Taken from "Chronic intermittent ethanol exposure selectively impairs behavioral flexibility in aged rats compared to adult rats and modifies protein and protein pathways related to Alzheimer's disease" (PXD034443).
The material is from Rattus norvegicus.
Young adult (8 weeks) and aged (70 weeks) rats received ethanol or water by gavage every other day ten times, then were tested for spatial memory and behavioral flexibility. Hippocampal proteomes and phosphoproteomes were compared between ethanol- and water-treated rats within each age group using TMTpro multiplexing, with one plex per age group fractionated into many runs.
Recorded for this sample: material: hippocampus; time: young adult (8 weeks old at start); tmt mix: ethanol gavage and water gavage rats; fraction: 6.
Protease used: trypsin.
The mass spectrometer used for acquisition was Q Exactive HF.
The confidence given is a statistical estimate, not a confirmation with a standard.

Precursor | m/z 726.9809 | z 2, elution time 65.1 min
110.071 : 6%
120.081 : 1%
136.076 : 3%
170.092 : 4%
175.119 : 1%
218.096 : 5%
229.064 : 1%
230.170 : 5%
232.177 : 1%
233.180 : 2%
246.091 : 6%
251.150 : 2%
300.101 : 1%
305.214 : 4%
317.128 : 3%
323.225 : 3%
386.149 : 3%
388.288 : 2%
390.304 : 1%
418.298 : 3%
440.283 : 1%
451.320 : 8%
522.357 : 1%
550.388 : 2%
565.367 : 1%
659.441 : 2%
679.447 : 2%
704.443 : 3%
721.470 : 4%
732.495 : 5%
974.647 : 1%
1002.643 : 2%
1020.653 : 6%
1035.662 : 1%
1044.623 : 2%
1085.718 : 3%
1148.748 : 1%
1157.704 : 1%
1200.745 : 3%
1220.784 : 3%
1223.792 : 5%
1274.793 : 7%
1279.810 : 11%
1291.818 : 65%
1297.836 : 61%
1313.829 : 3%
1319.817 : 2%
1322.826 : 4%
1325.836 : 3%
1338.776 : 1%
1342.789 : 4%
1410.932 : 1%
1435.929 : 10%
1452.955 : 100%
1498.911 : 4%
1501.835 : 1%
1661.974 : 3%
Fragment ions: [(120.081, "imm F"), (305.214, "whole tag"), (390.304, "a1"), (418.298, "b1"), (451.320, "y1"), (522.357, "y2"), (565.367, "b2"), (704.443, "b3-NH3"), (721.470, "b3"), (732.495, "y4"), (974.647, "a6"), (1002.643, "b6"), (1035.662, "y6"), (1452.955, "prec")]
Rank 1: (+304.21)-IFRPLAK(+304.21)
Certainty: 0.90
Bonds covered: 5 of 6 | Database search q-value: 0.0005 | Source protein: Growth differentiation factor 1 (Cers1, Q1HL14) | Residues: 81-87 | Residues the ladder does not order: P4-L5